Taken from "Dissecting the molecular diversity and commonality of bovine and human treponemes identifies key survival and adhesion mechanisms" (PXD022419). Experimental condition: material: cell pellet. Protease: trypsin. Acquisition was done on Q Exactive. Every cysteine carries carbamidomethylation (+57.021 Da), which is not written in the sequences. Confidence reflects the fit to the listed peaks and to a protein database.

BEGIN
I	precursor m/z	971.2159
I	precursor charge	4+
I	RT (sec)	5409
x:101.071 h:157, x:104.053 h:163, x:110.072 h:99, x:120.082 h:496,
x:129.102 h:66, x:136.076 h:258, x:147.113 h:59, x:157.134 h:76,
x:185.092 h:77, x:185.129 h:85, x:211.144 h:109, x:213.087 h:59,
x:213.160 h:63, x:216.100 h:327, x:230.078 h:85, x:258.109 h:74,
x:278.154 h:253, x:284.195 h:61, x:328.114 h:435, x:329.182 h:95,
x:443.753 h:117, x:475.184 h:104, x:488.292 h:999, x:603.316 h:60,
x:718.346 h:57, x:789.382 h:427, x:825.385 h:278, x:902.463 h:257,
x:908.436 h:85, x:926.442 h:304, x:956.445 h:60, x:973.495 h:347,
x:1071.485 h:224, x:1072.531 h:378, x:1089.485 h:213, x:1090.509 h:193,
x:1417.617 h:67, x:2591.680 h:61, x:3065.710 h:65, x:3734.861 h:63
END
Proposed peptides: {"DGGMITHITYPDDFMSQQETTISQIVALADDPLMK": 0.90}
Precursor error: +3.5 ppm
Explained intensity: 83%
Bonds covered: 11 of 34
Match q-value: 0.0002
Protein: DUF3798 domain-containing protein (FUT82_04205, A0A0B7GZD5)
Residues: 72-106
Observed mass: 3880.834 Da
Peaks accounted for:
101.071	imm Q
104.053	imm M
110.072	imm H
120.082	imm F
129.102	y1-H2O
136.076	imm Y
147.113	y1
157.134	internal AL-CO
185.092	internal PD-CO
185.129	internal AL
211.144	internal PL
213.087	internal PD
213.160	internal IV
216.100	internal SQ
230.078	b3
258.109	internal QE
278.154	y2
328.114	internal PDD
329.182	internal ISQ
475.184	internal PDDF
488.292	y4
603.316	y5
718.346	y6
789.382	y7
825.385	b8
902.463	y8
908.436	b9-H2O
926.442	b9
973.495	y9
1071.485	b10-H2O